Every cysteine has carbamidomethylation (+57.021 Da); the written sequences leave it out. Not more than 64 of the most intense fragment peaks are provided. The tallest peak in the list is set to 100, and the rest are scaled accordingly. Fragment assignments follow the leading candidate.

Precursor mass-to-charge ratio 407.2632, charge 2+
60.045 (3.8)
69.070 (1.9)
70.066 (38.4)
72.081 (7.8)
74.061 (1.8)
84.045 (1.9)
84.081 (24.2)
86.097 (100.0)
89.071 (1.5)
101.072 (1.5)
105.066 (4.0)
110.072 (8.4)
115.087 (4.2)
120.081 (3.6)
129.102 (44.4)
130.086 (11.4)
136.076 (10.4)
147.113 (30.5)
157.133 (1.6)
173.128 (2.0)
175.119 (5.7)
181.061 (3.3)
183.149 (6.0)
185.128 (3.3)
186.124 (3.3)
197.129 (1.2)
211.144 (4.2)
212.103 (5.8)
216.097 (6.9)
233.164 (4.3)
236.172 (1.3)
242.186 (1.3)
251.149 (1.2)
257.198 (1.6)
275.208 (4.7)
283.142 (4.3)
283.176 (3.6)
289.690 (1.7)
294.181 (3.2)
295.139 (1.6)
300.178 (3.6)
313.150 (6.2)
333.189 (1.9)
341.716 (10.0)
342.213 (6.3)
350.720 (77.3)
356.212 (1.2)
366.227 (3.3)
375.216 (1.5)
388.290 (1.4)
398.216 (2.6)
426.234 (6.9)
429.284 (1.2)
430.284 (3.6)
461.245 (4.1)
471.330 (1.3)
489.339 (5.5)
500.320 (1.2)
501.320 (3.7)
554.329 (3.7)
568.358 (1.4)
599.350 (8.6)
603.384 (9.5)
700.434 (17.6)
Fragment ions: 147.113 (y1 +K); 275.208 (y2 +K); 388.290 (y3 +L); 489.339 (y4 +T); 603.384 (y5 +N); 700.434 (y6 +P); 350.720 (y6++); 211.144 (b2 +IP); 426.234 (b4 +NT); 129.102 (y1-H2O); 130.086 (y1-NH3); 257.198 (y2-H2O); 471.330 (y4-H2O); 341.716 (y6-H2O++); 183.149 (a2); 212.103 (int. PN); 216.097 (int. NT); 242.186 (int. LK); 295.139 (int. PNT-H2O); 313.150 (int. PNT); 554.329 (int. PNTLK); 70.066 (immonium P); 74.061 (immonium T); 84.081 (immonium K-NH3); 86.097 (immonium L/I)
Leading candidate: IPNTLKK (99%)
Mods: none
Monoisotopic mass: 812.5120 Da
Precursor error: -0.2 ppm
Intensity explained: 76%
Bond coverage: 6 of 6
Protein match: Fumarylacetoacetase-like C-terminal domain-containing protein (A0A7M7LK11)
Location: 74-80
Protein's organism: Nasonia vitripennis
Order taken from the database: none

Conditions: The sample was sourced from Nasonia vitripennis. enzyme=trypsin. Spectra were acquired on Q Exactive HF.